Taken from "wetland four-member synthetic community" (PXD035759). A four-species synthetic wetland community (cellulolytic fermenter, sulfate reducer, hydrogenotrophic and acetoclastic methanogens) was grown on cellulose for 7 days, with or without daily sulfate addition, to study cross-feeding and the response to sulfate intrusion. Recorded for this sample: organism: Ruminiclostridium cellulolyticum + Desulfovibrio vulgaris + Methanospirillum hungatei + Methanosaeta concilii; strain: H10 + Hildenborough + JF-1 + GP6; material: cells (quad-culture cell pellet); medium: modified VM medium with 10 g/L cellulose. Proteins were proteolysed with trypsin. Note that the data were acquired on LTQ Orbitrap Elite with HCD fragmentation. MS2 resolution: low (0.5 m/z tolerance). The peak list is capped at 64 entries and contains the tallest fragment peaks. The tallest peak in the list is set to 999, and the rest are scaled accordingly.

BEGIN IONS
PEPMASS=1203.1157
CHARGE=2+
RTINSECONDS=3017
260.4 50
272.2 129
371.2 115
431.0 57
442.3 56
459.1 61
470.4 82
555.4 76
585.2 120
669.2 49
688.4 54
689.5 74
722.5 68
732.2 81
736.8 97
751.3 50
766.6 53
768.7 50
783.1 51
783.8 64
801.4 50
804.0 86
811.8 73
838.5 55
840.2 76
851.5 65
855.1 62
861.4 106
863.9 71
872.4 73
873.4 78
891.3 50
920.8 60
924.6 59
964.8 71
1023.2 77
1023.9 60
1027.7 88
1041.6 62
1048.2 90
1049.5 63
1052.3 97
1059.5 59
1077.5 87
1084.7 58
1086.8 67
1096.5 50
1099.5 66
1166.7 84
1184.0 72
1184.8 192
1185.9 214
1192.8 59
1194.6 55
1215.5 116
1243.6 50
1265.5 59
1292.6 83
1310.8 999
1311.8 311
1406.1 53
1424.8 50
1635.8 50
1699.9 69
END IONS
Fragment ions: 272.2 y2, 371.2 y3, 470.4 y4, 585.2 y5, 811.8 y7, 1027.7 y9, 1084.7 y10, 1310.8 y12, 1699.9 y15, 1192.8 b11, 1292.6 y12-H2O, 688.4 b7-H2O, 1077.5 b10-H2O, 1311.8 y12 isotope
Potential peptides: {"LLYSAGTM(ox)EIPEGSEIIDVVPR": "99%"}
Mods: oxidation on M8; Chemical formula: C106H173N25O36S; Explained intensity: 39%; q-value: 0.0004; Protein: Cell division protein FtsA (ftsA, B8I3X8); Taxon: Ruminiclostridium cellulolyticum; Order taken from the database: L1-T7, M8-I10, S14-E15, P21-R22